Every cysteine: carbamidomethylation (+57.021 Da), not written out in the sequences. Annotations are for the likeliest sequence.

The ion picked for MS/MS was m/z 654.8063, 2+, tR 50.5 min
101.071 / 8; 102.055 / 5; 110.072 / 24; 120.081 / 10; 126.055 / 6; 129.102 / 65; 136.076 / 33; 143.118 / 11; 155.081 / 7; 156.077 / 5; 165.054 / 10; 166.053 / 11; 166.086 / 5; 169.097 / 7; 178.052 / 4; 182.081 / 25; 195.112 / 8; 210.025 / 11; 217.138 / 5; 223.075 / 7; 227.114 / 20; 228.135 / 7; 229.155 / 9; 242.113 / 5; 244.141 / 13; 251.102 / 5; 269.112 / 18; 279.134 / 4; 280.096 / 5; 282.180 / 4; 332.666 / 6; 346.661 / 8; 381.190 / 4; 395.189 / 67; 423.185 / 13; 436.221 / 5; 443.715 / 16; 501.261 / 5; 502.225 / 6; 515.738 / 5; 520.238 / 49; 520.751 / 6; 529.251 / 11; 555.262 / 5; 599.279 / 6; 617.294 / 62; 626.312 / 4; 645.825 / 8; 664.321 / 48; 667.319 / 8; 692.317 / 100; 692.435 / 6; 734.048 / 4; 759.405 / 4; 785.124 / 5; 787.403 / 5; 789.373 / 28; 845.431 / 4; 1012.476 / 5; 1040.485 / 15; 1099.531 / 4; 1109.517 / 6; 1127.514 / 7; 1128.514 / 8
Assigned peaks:
- y1 +Y, 182.081
- y2 +S, 269.112
- y4 +PG, 423.185
- y5 +P, 520.238
- y6 +P, 617.294
- b2 +SR, 244.141
- b5 +PGM, 529.251
- b6 +Y, 692.317
- b6++, 346.661
- b7 +P, 789.373
- b7++, 395.189
- b8++ +P, 443.715
- b10 +PG, 1040.485
- b10++, 520.751
- b11 +S, 1127.514
- y2-H2O, 251.102
- y5-H2O, 502.225
- y6-H2O, 599.279
- b2-NH3, 227.114
- b4-NH3, 381.190
- b11-H2O, 1109.517
- b11-H2O++, 555.262
- a5, 501.261
- a6, 664.321
- a11, 1099.531
- internal-PG, 155.081
- internal-PP, 195.112
- internal-PGS, 242.113
- internal-PPPGS, 436.221
- immonium Y, 136.076
- b11 13C, 1128.514
Likeliest peptide: SRPGMYPPPGSY
Confidence in the match: 0.99
Modifications: none | Chemical formula: C59H85N15O17S | Mass error: +0.9 ppm | Explained intensity: 68% | Organism: Homo sapiens | Termini: one end was not made by the enzyme | Order not shown by the fragments: S1-R2, P3-M5, P9-G10

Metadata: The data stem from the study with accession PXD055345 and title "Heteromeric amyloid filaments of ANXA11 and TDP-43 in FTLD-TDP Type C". Species sampled: Homo sapiens. Sample details: material: prefrontal cortex, sarkosyl-insoluble filament extract; clinical group: FTLD-TDP type C; extract: sarkosyl-insoluble, chymotrypsin digest; fraction: 4. Digestion enzyme: chymotrypsin. Acquisition details: instrument Q Exactive Plus, fragmentation HCD.